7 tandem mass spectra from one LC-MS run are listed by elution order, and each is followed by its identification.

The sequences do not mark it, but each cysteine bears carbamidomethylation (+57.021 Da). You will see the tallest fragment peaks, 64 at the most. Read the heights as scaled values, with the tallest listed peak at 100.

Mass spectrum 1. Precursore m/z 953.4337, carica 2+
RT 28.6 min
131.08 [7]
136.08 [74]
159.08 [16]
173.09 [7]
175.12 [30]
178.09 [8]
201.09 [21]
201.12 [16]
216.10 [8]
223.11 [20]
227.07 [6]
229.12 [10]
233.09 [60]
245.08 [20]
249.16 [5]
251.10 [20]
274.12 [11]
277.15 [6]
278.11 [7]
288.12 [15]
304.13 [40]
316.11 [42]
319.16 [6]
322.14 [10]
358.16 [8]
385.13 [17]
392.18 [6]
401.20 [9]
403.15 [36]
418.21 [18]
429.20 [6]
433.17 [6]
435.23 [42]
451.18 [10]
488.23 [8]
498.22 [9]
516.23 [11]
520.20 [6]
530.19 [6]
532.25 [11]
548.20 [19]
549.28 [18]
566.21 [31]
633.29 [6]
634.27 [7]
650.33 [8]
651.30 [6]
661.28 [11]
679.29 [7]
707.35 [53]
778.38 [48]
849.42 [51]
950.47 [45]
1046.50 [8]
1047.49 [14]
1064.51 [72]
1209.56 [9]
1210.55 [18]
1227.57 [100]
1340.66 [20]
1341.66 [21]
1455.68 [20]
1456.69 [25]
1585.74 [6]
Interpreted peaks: 131.08 is internal SA-CO, 136.08 is imm. Y, 159.08 is internal SA, 173.09 is internal TA, 175.12 is y1, 201.09 is internal AE, 201.12 is internal DI-CO, 216.10 is internal NT, 223.11 is a2, 227.07 is internal ED-H2O, 229.12 is internal DI, 233.09 is b2-H2O, 245.08 is internal ED, 249.16 is internal IY-CO, 251.10 is b2, 277.15 is internal IY, 278.11 is internal YN, 288.12 is internal SAE, 304.13 is b3-H2O, 316.11 is internal AED, 322.14 is b3, 358.16 is internal EDI, 392.18 is internal DIY, 403.15 is internal SAED, 418.21 is y3-NH3, 429.20 is internal AEDI, 433.17 is b4-H2O, 435.23 is y3, 451.18 is b4, 532.25 is y4-NH3, 548.20 is b5-H2O, 549.28 is y4, 566.21 is b5, 650.33 is y5, 651.30 is a6, 661.28 is b6-H2O, 679.29 is b6, 707.35 is y6, 778.38 is y7, 849.42 is y8, 950.47 is y9, 1046.50 is y10-H2O, 1047.49 is y10-NH3, 1064.51 is y10, 1209.56 is y11-H2O, 1210.55 is y11-NH3, 1227.57 is y11, 1340.66 is y12, 1341.66 is y12 isotope, 1455.68 is y13, 1456.69 is y13 isotope
Peptide matches:
#1 YSAEDIYNTAAGTNPYR (99%)

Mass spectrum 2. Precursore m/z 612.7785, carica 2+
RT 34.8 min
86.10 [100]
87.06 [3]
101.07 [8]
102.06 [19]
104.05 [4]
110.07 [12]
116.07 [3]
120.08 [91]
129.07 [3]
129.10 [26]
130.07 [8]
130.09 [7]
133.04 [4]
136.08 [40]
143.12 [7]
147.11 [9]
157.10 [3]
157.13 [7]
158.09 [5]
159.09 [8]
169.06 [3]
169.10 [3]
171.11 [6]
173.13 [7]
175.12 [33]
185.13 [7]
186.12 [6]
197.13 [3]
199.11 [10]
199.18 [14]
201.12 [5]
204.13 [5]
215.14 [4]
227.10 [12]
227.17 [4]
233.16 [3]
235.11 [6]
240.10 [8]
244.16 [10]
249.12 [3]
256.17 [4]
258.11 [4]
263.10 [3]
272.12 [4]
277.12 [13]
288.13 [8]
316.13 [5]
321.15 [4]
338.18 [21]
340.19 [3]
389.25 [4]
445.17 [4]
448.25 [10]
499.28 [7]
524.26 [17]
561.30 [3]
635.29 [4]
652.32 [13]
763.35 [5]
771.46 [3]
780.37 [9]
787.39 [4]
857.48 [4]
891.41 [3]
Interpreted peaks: 101.07 is imm. Q, 102.06 is imm. E, 120.08 is imm. F, 136.08 is imm. Y, 158.09 is y1-NH3, 159.09 is imm. W, 169.06 is b2, 175.12 is y1, 240.10 is internal EQ-H2O, 249.12 is internal FE-CO, 258.11 is internal EQ, 277.12 is internal FE, 288.13 is a3, 316.13 is b3, 321.15 is y2-NH3, 338.18 is y2, 445.17 is b4, 524.26 is y3, 635.29 is y4-NH3, 652.32 is y4, 763.35 is y5-NH3, 780.37 is y5, 891.41 is y6-H2O
Peptide matches:
#1 [-17.0265]-QGFEQQWYR (99%)

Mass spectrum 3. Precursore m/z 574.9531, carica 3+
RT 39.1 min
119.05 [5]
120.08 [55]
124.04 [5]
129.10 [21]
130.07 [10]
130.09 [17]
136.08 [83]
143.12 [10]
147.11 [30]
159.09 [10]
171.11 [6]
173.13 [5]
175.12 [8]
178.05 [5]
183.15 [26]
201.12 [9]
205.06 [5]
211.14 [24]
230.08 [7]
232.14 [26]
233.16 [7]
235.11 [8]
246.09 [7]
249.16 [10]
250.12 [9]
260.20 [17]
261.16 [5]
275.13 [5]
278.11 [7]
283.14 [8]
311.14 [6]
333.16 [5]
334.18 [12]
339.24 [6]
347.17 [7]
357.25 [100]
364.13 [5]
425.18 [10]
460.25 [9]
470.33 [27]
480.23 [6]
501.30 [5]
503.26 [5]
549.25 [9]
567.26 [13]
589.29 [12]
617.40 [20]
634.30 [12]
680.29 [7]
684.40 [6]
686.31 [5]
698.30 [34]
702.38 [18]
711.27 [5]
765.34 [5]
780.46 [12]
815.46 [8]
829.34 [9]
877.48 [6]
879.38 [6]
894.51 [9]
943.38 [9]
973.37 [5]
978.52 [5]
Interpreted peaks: 120.08 is imm. F, 129.10 is y1-H2O, 130.09 is y1-NH3, 136.08 is imm. Y, 147.11 is y1, 183.15 is internal LP-CO, 205.06 is internal GM[+15.9949], 211.14 is internal LP, 233.16 is internal FL-CO, 235.11 is internal FS, 246.09 is internal MN, 250.12 is internal NY-CO, 260.20 is y2, 261.16 is internal FL, 275.13 is b5-H2O++, 278.11 is internal NY, 283.14 is internal YF-CO, 311.14 is internal YF, 333.16 is b3, 339.24 is y3-H2O, 357.25 is y3, 425.18 is internal NYF, 470.33 is y4, 480.23 is b4, 503.26 is b5-CH4SO, 549.25 is b5-H2O, 567.26 is b5, 617.40 is y5, 634.30 is b6-CH4SO, 680.29 is b6-H2O, 698.30 is b6, 765.34 is b7-CH4SO, 780.46 is y6, 829.34 is b7, 877.48 is y7-NH3, 879.38 is b8-CH4SO, 894.51 is y7, 943.38 is b8
Peptide matches:
#1 KGM[+15.9949]FSMMNYFLPLK (99%)

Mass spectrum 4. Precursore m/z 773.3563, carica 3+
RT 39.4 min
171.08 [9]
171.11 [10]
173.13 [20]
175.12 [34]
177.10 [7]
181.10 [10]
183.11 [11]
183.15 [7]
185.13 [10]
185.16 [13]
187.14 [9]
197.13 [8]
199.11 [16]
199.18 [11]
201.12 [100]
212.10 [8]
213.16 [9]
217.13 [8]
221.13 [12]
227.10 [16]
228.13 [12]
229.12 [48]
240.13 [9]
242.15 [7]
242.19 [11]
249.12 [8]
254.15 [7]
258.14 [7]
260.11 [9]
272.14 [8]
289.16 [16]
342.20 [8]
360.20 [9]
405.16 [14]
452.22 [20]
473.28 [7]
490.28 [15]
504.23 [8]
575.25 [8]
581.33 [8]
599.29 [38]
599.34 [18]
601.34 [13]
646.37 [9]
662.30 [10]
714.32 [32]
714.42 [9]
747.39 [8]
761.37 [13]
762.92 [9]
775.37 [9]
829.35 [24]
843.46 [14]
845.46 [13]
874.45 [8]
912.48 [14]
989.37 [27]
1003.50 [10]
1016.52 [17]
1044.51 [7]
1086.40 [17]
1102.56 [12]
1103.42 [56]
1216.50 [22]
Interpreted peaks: 175.12 is y1, 185.16 is internal VI-CO, 199.11 is internal EP-CO, 201.12 is a2, 213.16 is internal VI, 227.10 is internal EP, 228.13 is internal IN, 229.12 is b2, 240.13 is internal KE-H2O, 242.19 is internal IK, 258.14 is internal KE, 260.11 is internal CV, 272.14 is y2-NH3, 289.16 is y2, 342.20 is b3, 405.16 is internal PFC, 452.22 is y3, 504.23 is internal PFCV, 581.33 is b5-H2O, 599.29 is y4, 599.34 is b5, 714.32 is y5, 829.35 is y6, 843.46 is b7, 989.37 is y7, 1003.50 is b8, 1086.40 is y8-NH3, 1102.56 is b9, 1103.42 is y8, 1216.50 is y9
Peptide matches:
#1 DIIKEPFCVINCDDFYNR (99%)

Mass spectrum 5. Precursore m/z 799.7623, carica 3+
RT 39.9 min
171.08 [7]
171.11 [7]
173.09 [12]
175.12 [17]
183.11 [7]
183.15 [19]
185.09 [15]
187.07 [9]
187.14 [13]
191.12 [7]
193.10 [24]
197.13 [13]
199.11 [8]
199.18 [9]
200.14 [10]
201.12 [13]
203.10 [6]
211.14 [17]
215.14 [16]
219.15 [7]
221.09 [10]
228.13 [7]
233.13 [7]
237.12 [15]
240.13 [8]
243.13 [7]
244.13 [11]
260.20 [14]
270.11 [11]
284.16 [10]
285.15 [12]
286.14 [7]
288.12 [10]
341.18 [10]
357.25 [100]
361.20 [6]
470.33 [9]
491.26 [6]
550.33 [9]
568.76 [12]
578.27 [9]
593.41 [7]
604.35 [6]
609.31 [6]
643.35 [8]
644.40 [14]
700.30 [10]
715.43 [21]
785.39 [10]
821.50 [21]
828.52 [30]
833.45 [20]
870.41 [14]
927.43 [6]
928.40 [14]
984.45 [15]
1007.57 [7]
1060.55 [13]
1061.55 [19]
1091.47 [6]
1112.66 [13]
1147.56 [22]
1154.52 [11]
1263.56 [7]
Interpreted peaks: 219.15 is a2, 228.13 is internal VAG, 260.20 is y2, 285.15 is internal LGN, 286.14 is internal DVA, 357.25 is y3, 470.33 is y4, 644.40 is y6, 700.30 is b6, 715.43 is y7, 785.39 is b16++, 828.52 is y8, 870.41 is b8, 927.43 is b9, 984.45 is b10, 1060.55 is b22-H2O++, 1112.66 is y11, 1154.52 is b12-H2O
Peptide matches:
#1 FVNHSDVAGGSTLGNILASSIPLK (90%)

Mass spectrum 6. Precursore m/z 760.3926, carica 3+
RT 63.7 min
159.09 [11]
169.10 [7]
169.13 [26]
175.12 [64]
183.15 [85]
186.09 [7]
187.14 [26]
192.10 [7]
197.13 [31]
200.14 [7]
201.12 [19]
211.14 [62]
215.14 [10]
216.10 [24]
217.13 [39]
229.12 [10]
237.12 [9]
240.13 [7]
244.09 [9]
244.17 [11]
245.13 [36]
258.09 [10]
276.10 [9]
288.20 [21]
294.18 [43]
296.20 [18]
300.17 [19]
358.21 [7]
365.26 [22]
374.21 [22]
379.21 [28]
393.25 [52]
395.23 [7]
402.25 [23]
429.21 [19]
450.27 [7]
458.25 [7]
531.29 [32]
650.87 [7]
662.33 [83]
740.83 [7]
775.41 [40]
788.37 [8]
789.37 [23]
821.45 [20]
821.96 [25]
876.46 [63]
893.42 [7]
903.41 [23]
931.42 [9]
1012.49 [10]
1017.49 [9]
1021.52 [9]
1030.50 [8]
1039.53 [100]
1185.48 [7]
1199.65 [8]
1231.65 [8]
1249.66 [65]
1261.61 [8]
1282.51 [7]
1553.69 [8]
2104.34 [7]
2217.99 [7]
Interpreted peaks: 169.13 is internal PV-CO, 175.12 is y1, 183.15 is internal PI-CO, 187.14 is internal TL-CO, 197.13 is internal PV, 211.14 is internal PI, 215.14 is internal TL, 216.10 is internal NT, 244.09 is internal EN, 258.09 is b3-H2O, 276.10 is b3, 288.20 is y2, 294.18 is internal PPV, 296.20 is internal PVV, 374.21 is internal PIY, 379.21 is y6-H2O++, 393.25 is internal PPVV, 395.23 is internal TPPV, 402.25 is y3, 531.29 is y4, 662.33 is y5, 775.41 is y6, 821.45 is y14++, 821.96 is y14++ isotope, 876.46 is y7, 931.42 is b9, 1012.49 is b10-H2O, 1021.52 is y8-H2O, 1030.50 is b10, 1039.53 is y8, 1231.65 is y10-H2O, 1249.66 is y10
Peptide matches:
#1 GSMFNTPPVVPIYTLMENLR (99%)

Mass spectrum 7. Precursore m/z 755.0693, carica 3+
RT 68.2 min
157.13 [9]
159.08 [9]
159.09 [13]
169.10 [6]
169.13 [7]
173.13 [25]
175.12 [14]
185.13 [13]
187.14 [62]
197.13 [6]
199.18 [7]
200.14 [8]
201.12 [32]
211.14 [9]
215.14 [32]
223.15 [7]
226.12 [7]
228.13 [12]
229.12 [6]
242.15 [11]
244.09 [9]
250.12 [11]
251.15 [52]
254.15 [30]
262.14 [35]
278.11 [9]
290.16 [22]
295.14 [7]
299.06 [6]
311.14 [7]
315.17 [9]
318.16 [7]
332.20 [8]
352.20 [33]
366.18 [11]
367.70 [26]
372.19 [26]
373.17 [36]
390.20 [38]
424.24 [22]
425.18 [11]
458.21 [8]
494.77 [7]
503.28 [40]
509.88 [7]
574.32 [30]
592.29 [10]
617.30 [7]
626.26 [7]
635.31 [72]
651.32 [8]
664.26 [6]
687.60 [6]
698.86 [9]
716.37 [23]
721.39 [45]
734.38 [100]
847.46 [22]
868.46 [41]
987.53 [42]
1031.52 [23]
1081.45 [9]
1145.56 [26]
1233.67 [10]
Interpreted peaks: 157.13 is internal LA-CO, 159.08 is internal AS, 169.10 is internal PA, 173.13 is internal SI-CO, 185.13 is internal LA, 187.14 is internal LT-CO, 197.13 is internal LT-H2O, 200.14 is internal IN-CO, 201.12 is internal SI, 215.14 is internal LT, 223.15 is a2, 228.13 is internal IN, 242.15 is internal LQ, 244.09 is internal QD, 250.12 is internal NY-CO, 251.15 is b2, 262.14 is y2, 278.11 is internal NY, 295.14 is internal FF, 311.14 is internal YF, 315.17 is internal SIN, 318.16 is b6++, 332.20 is internal FAL, 352.20 is b3, 366.18 is internal FFA, 367.70 is b7++, 372.19 is y3-H2O, 373.17 is y3-NH3, 390.20 is y3, 424.24 is b8++, 425.18 is internal NYF, 458.21 is internal YFF, 503.28 is y4, 574.32 is y5, 617.30 is b6-H2O, 635.31 is b6, 716.37 is b7-H2O, 721.39 is y6, 734.38 is b7, 847.46 is b8, 868.46 is y7, 987.53 is b10-H2O, 1031.52 is y8, 1145.56 is y9
Peptide matches:
#1 HLTPADVLASINYFFALQDK (90%)

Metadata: The protease here was trypsin. The fragmentation method was HCD, and the measurements were made on Q Exactive.